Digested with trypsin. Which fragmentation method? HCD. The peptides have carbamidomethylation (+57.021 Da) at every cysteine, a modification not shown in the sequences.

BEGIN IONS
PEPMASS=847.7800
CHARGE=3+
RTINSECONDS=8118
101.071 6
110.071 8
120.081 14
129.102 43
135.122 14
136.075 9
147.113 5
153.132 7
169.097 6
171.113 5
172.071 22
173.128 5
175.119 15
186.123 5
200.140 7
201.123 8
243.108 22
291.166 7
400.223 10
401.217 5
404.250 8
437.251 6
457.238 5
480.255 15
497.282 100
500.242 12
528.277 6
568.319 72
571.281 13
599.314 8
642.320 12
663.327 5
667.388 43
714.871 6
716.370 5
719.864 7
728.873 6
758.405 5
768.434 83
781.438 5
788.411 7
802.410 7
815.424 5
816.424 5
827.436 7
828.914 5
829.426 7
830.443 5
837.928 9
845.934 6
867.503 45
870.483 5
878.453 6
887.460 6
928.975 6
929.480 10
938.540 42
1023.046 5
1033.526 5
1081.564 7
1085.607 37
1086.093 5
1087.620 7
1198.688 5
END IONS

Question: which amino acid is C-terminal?
Arginine, written R.

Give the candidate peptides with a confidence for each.
(carb)-GAAKEAAGKSSGPTSLFAVTVAPPGAR
Confidence in the match: 0.99

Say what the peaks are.
120.081 -> Imm-F, 169.097 -> int(AP), 171.113 -> int(AV), 172.071 -> b2, 173.128 -> int(SL-CO), 175.119 -> y1, 186.123 -> int(GK), 200.140 -> int(AK), 201.123 -> int(SL), 243.108 -> b3, 480.255 -> y5-NH3, 497.282 -> y5, 500.242 -> b5, 568.319 -> y6, 571.281 -> b6, 642.320 -> b7, 663.327 -> b15-H2O++, 667.388 -> y7, 719.864 -> b16-H2O++, 728.873 -> b16++, 768.434 -> y8, 802.410 -> b17++, 827.436 -> b9, 828.914 -> b18-H2O++, 837.928 -> b18++, 867.503 -> y9, 878.453 -> b19-H2O++, 887.460 -> b19++, 928.975 -> b20-H2O++, 929.480 -> b20-H2O++ 13C, 938.540 -> y10, 1085.607 -> y11, 1198.688 -> y12